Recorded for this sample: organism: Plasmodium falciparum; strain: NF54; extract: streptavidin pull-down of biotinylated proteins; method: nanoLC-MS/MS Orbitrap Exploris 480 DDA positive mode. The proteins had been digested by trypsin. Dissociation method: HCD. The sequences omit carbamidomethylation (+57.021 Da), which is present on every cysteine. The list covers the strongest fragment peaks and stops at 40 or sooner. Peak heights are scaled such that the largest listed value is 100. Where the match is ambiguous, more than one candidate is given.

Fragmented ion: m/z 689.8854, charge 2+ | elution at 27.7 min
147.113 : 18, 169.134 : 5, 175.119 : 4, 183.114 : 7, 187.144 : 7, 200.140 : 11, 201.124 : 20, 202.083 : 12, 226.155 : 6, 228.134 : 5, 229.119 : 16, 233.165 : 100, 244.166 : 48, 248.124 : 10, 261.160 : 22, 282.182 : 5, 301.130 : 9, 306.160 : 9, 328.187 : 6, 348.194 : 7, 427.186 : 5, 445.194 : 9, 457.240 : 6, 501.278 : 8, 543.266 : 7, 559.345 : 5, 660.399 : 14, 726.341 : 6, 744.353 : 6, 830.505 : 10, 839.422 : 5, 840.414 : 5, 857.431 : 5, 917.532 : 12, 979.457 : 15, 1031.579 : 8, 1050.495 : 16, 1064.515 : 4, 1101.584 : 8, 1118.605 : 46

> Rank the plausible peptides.
FISNSGITTTIPK
Conf.: 0.99

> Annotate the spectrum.
147.113 = y1; 183.114 = internal-IS-H2O; 201.124 = internal-IS; 202.083 = internal-SN; 226.155 = y2-H2O; 233.165 = a2; 244.166 = y2; 261.160 = b2; 348.194 = b3; 559.345 = y5; 660.399 = y6; 830.505 = y8; 917.532 = y9; 1031.579 = y10; 1101.584 = y11-NH3; 1118.605 = y11

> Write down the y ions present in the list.
y1, y2, y5, y6, y8, y9, y10 and y11.

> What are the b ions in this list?
b2 and b3.

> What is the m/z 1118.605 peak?
m/z 1118.605 represents y11, namely the last 11 residues (SNSGITTTIPK), charge 1+.

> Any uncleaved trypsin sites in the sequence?
No missed sites.